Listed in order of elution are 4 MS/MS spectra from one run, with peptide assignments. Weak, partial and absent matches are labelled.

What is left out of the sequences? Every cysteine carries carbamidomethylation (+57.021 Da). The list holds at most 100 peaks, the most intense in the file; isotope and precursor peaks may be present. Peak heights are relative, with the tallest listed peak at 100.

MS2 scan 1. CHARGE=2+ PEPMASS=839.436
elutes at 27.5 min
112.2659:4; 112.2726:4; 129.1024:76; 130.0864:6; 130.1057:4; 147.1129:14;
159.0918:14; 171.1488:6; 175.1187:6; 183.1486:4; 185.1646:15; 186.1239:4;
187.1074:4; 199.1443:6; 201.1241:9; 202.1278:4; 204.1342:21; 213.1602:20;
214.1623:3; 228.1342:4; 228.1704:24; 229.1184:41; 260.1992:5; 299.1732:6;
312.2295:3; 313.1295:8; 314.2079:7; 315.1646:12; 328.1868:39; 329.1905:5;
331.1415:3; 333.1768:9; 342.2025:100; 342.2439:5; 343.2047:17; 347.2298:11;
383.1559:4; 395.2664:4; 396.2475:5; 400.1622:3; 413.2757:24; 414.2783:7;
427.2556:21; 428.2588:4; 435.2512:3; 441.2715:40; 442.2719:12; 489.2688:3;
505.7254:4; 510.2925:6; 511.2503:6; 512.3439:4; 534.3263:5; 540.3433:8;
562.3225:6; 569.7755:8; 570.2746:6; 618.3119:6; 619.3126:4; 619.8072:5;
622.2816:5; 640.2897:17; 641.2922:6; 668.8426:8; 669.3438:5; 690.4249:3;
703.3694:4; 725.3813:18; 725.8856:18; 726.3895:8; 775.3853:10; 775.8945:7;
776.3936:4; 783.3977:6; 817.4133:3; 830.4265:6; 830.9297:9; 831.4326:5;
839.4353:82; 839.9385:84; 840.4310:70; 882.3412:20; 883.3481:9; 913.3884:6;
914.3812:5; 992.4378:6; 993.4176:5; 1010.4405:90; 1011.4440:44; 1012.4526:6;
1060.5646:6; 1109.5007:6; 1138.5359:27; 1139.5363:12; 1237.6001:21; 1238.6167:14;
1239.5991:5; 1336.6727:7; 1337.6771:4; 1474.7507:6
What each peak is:
y1: 147.1129
y2: 204.1342
y3: 333.1768
y5: 489.2688
y6: 618.3119
y9: 913.3884
y10: 1010.4405
y10²⁺: 505.7254
y11: 1138.5359
y11²⁺: 569.7755
y12: 1237.6001
y13: 1336.6727
y13²⁺: 668.8426
y14²⁺: 725.3813
b2: 229.1184
b3: 342.2025
b4: 441.2715
b5: 540.3433
b10: 1060.5646
b14: 1474.7507
y1-H2O: 129.1024
y1-NH3: 130.0864
y2-H2O: 186.1239
y2-NH3: 187.1074
y3-H2O: 315.1646
y10-H2O: 992.4378
y10-NH3: 993.4176
a2: 201.1241
a3: 314.2079
a4: 413.2757
a5: 512.3439
parent-H2O²⁺: 830.4265
parent-NH3²⁺: 830.9297
parent²⁺: 839.4353
int VV-CO: 171.1488
int LV-CO: 185.1646
int VV: 199.1443
int LV: 213.1602
int VK: 228.1704
int LVV: 312.2295
int DLV: 328.1868
int DLVV: 427.2556
y1-H2O M+1: 130.1057
int LV M+1: 214.1623
int DLV M+1: 329.1905
b3 M+1: 343.2047
a4 M+1: 414.2783
int DLVV M+1: 428.2588
b4 M+1: 442.2719
y11²⁺ M+1: 570.2746
y6 M+1: 619.3126
y13²⁺ M+1: 669.3438
y14²⁺ M+1: 725.8856
y14²⁺ M+2: 726.3895
parent-NH3²⁺ M+1: 831.4326
parent²⁺ M+1: 839.9385
y10 M+1: 1011.4440
y10 M+2: 1012.4526
y11 M+1: 1139.5363
y13 M+1: 1337.6771
Proposed sequence: IDLVVKPGTDEGVEGK + a sodium ion in place of a proton (+21.982 Da) (site open)
P(correct): 0.90
Measured neutral mass: 1676.857 Da

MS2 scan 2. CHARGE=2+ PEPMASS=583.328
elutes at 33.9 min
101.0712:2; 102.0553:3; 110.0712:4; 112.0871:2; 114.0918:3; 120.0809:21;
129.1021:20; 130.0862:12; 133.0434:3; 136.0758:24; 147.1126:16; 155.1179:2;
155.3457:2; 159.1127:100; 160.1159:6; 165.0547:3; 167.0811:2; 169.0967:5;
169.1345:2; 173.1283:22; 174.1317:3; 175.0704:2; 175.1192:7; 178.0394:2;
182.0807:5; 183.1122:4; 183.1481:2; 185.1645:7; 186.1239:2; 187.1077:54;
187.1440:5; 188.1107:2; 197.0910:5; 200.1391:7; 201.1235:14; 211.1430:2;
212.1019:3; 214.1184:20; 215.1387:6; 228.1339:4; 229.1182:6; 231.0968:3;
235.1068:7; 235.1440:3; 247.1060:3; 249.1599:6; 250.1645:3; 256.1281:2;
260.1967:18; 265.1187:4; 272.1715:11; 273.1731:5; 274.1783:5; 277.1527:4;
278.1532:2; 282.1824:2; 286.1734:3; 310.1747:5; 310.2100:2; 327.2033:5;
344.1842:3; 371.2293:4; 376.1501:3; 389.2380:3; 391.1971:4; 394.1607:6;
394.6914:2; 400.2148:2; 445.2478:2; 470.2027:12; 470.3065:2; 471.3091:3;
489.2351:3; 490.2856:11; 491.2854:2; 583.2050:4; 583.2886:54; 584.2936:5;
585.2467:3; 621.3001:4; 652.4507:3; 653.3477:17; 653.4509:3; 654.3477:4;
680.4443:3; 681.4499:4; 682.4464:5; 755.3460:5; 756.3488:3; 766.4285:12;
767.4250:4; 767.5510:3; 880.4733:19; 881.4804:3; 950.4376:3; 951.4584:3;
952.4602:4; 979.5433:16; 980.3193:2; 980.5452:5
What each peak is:
y1: 147.1126
y2: 260.1967
y3: 389.2380
y4: 490.2856
y5: 653.3477
y6: 766.4285
y7: 880.4733
y8: 979.5433
b2: 187.1077
b3: 286.1734
b4: 400.2148
y1-H2O: 129.1021
y1-NH3: 130.0862
y3-H2O: 371.2293
b2-H2O: 169.0967
a2: 159.1127
int VN-CO: 186.1239
int NI-CO: 200.1391
int VN: 214.1184
int NI: 228.1339
int TE: 231.0968
int YT-H2O: 247.1060
int IY-CO: 249.1599
int YT: 265.1187
int IY: 277.1527
int VNI: 327.2033
int YTE-H2O: 376.1501
int NIY: 391.1971
int YTE: 394.1607
imm E: 102.0553
imm Y: 136.0758
a2 M+1: 160.1159
b2 M+1: 188.1107
y4 M+1: 491.2854
y5 M+1: 654.3477
y6 M+1: 767.4250
y7 M+1: 881.4804
y8 M+1: 980.5452
Proposed sequence: SVVNIYTELK
P(correct): 0.99
Protein match: Complement C1q-like protein 2 (LOC106609001, A0A1S3SEM2) | Protein's organism: Salmo salar | Measured neutral mass: 1164.641 Da | Order taken from the database: S1-V2

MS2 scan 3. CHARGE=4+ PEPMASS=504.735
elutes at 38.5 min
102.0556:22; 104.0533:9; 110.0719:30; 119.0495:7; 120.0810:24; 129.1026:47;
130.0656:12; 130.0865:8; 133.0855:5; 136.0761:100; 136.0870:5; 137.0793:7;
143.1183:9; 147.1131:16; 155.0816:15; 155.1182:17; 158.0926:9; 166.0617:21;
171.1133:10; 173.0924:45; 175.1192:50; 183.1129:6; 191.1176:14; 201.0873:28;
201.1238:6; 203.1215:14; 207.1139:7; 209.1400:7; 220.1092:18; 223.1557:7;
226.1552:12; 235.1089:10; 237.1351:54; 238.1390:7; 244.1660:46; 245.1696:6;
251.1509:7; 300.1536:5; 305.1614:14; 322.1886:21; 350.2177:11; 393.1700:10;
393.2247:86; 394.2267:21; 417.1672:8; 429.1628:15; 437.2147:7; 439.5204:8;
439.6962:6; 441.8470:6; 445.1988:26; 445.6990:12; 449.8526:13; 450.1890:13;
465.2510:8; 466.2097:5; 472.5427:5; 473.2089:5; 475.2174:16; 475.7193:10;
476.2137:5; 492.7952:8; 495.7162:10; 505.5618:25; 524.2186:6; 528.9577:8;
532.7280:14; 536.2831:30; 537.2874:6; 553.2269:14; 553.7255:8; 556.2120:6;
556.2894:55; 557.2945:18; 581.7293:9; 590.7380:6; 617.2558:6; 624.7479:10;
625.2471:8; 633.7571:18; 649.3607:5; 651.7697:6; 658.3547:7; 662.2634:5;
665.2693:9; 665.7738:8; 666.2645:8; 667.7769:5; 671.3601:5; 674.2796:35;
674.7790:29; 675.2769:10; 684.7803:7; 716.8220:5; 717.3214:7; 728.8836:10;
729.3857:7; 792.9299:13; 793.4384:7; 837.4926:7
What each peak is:
y1: 175.1192
y2: 322.1886
y3: 393.2247
y4: 556.2894
y11²⁺: 633.7571
b2: 237.1351
b3: 350.2177
b4: 465.2510
b5: 536.2831
b6: 649.3607
b9²⁺: 495.7162
b10²⁺: 553.2269
b12²⁺: 617.2558
b13²⁺: 674.2796
y1-NH3: 158.0926
y2-NH3: 305.1614
y10-NH3²⁺: 581.7293
y11-H2O²⁺: 624.7479
b13-H2O²⁺: 665.2693
a2: 209.1400
int YA-CO: 207.1139
int HL-CO: 223.1557
int YA: 235.1089
int HL: 251.1509
int LDA: 300.1536
int HLDA: 437.2147
imm H: 110.0719
imm F: 120.0810
imm Y: 136.0761
imm Y M+1: 137.0793
b2 M+1: 238.1390
y3 M+1: 394.2267
b5 M+1: 537.2874
b10²⁺ M+1: 553.7255
y4 M+1: 557.2945
y11-H2O²⁺ M+1: 625.2471
b13-H2O²⁺ M+1: 665.7738
b13²⁺ M+1: 674.7790
b13²⁺ M+2: 675.2769
Proposed sequence: VHLDAITSDDAGNIYAFR + a potassium ion in place of a proton (+37.956 Da) (site open)
P(correct): 0.90
Protein match: Hemopexin (hpxa, A0A1S3PQV6) | Protein's organism: Salmo salar | Measured neutral mass: 2014.911 Da

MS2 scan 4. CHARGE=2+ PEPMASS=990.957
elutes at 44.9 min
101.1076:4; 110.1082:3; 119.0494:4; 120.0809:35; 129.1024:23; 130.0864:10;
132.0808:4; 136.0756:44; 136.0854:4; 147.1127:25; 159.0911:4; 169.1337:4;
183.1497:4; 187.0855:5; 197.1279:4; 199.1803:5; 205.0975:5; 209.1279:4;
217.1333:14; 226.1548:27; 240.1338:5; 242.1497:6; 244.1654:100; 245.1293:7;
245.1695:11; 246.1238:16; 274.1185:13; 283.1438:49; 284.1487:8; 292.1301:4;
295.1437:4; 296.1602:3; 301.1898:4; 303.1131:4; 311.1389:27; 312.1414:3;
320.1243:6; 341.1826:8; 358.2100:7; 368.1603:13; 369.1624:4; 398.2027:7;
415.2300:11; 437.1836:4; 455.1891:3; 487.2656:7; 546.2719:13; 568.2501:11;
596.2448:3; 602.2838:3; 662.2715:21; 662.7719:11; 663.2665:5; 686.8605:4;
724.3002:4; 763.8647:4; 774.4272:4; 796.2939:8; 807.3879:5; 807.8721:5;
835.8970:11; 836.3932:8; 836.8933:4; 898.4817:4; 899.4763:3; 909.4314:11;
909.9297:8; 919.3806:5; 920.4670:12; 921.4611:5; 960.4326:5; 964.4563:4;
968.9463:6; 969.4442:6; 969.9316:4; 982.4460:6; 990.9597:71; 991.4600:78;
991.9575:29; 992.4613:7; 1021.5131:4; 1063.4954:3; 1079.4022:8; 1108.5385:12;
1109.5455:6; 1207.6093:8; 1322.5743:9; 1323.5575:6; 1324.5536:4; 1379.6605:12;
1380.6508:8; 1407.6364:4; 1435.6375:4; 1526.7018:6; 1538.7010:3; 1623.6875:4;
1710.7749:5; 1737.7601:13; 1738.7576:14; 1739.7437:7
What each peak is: nothing assigned
Proposed sequence: unassigned
Measured neutral mass: 1979.899 Da

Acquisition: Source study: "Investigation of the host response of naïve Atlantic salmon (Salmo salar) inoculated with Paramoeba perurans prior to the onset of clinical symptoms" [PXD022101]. Sample origin: Salmo salar. Conditions of this sample: material: blood serum. Digested with trypsin. Instrument used: Q Exactive. Fragmentation used: HCD.